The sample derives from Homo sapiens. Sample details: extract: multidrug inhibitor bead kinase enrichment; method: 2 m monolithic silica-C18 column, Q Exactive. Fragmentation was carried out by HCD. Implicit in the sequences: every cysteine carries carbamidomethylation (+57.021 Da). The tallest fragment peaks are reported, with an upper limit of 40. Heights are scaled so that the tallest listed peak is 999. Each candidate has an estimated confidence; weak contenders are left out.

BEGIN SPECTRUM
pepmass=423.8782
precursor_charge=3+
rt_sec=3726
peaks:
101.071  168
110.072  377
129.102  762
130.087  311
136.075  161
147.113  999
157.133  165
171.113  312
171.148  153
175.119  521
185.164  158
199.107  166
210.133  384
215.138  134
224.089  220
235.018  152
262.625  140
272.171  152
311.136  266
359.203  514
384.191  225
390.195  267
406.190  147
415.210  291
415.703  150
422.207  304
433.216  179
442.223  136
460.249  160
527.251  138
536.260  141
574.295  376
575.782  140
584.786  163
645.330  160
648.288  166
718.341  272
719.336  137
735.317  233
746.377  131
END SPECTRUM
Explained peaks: H immonium at 110.072, a2 at 171.113, y1 at 175.119, b2 at 199.107, b5^2 at 262.625, y2 at 272.171, y3 at 359.203, y11^3 at 390.195, y8-18^2 at 433.216, y8^2 at 442.223, y4 at 460.249, y10-18^2 at 527.251, y10^2 at 536.260, y5 at 574.295, y11-18^2 at 575.782, y11^2 at 584.786, y6 at 645.330, y7 at 746.377
Sequence: TPTSHTANTSPR [firm]
Theoretical neutral mass: 1268.6109 Da
Protein's organism: Homo sapiens